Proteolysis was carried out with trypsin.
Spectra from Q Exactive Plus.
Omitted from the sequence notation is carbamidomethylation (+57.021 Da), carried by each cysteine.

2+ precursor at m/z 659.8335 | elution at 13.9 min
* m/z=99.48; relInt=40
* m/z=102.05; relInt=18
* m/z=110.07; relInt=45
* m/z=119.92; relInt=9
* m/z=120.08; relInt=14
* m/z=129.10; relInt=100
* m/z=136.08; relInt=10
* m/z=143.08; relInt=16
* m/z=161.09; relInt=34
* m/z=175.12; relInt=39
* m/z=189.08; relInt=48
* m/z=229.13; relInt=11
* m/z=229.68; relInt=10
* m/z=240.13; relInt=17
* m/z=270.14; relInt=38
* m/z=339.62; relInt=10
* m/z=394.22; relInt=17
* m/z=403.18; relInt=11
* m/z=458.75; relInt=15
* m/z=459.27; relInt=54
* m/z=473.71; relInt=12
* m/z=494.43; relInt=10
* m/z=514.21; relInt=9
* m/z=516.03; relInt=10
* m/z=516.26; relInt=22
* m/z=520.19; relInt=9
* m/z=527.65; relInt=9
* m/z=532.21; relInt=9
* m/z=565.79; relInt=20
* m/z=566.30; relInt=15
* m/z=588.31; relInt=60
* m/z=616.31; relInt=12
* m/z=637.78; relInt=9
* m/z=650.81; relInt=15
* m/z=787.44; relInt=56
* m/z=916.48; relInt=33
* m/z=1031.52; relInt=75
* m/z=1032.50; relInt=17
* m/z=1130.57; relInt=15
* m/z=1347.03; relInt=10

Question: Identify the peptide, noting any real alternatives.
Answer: STVDEKAEAAAAR
Posterior probability: 99%
Alternative assignments: none found

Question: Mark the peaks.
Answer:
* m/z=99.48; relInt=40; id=?
* m/z=102.05; relInt=18; id=E immonium
* m/z=110.07; relInt=45; id=?
* m/z=119.92; relInt=9; id=?
* m/z=120.08; relInt=14; id=?
* m/z=129.10; relInt=100; id=?
* m/z=136.08; relInt=10; id=?
* m/z=143.08; relInt=16; id=internal AA
* m/z=161.09; relInt=34; id=a2
* m/z=175.12; relInt=39; id=y1
* m/z=189.08; relInt=48; id=?
* m/z=229.13; relInt=11; id=y2-NH3
* m/z=229.68; relInt=10; id=?
* m/z=240.13; relInt=17; id=?
* m/z=270.14; relInt=38; id=b3-H2O
* m/z=339.62; relInt=10; id=?
* m/z=394.22; relInt=17; id=y8++
* m/z=403.18; relInt=11; id=b4
* m/z=458.75; relInt=15; id=y9++
* m/z=459.27; relInt=54; id=y5
* m/z=473.71; relInt=12; id=?
* m/z=494.43; relInt=10; id=?
* m/z=514.21; relInt=9; id=b5-H2O
* m/z=516.03; relInt=10; id=?
* m/z=516.26; relInt=22; id=y10++
* m/z=520.19; relInt=9; id=?
* m/z=527.65; relInt=9; id=?
* m/z=532.21; relInt=9; id=?
* m/z=565.79; relInt=20; id=y11++
* m/z=566.30; relInt=15; id=?
* m/z=588.31; relInt=60; id=y6
* m/z=616.31; relInt=12; id=y12++
* m/z=637.78; relInt=9; id=?
* m/z=650.81; relInt=15; id=?
* m/z=787.44; relInt=56; id=y8
* m/z=916.48; relInt=33; id=y9
* m/z=1031.52; relInt=75; id=y10
* m/z=1032.50; relInt=17; id=?
* m/z=1130.57; relInt=15; id=y11
* m/z=1347.03; relInt=10; id=?